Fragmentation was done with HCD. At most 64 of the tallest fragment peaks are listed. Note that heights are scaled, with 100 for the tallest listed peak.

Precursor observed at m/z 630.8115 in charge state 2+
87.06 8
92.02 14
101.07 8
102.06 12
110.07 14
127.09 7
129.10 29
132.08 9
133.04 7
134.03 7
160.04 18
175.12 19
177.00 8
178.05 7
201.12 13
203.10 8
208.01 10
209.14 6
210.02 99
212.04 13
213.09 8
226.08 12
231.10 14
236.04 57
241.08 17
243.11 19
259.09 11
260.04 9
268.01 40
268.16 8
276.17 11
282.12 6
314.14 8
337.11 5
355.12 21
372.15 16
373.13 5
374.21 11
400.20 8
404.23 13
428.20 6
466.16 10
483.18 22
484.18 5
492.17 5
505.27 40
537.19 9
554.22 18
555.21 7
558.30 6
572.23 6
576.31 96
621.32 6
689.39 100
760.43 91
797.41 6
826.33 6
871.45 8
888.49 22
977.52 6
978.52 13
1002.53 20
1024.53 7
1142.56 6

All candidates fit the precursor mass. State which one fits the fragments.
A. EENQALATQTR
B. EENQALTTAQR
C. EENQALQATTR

A - EENQALATQTR.

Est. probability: 99%
Fragment matches:
ion	m/z
y6	689.39
y5	576.31
y7	760.43
y4	505.27
y8	888.49
b4-H2O	483.18
b3-H2O	355.12
y9	1002.53
y1	175.12
internal NQ	243.11
b5-H2O	554.22
b2-H2O	241.08
internal ENQ	372.15
a2	231.10
y3	404.23
a1	102.06
y2	276.17
b2	259.09
y8-NH3	871.45
N immonium	87.06
internal NQA	314.14
Q immonium	101.07
b5-NH3	555.21
y5-H2O	558.30
b5	572.23
b3	373.13